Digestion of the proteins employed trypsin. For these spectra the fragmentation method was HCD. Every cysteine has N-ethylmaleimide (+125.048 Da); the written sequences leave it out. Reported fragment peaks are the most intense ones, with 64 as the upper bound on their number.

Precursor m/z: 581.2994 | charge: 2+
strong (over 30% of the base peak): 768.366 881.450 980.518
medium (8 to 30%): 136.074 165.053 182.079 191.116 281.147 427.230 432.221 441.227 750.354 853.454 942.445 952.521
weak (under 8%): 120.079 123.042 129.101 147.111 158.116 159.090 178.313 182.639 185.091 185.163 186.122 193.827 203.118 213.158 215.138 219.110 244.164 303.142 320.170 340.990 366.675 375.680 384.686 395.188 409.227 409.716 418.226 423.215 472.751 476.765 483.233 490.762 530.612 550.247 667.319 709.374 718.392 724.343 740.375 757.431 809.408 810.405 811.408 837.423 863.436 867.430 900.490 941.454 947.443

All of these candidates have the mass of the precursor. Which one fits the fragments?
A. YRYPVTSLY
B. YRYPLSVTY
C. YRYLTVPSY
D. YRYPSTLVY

Option: D; peptide: YRYPSTLVY. Matched b and y ions: 6 for A, 5 for B, 5 for C and 11 for D.

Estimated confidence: 99%
Fragment matches:
182.08 → y1
281.15 → y2
320.17 → b2
483.23 → b3
667.32 → b5
768.37 → b6
384.69 → b6(2+)
881.45 → b7
441.23 → b7(2+)
980.52 → b8
490.76 → b8(2+)
303.14 → b2-17
750.35 → b6-18
375.68 → b6-18(2+)
863.44 → b7-18
432.22 → b7-18(2+)
740.38 → a6
853.45 → a7
952.52 → a8
185.09 → internal PS
185.16 → internal LV-28
213.16 → internal LV
215.14 → internal TL
136.07 → immonium Y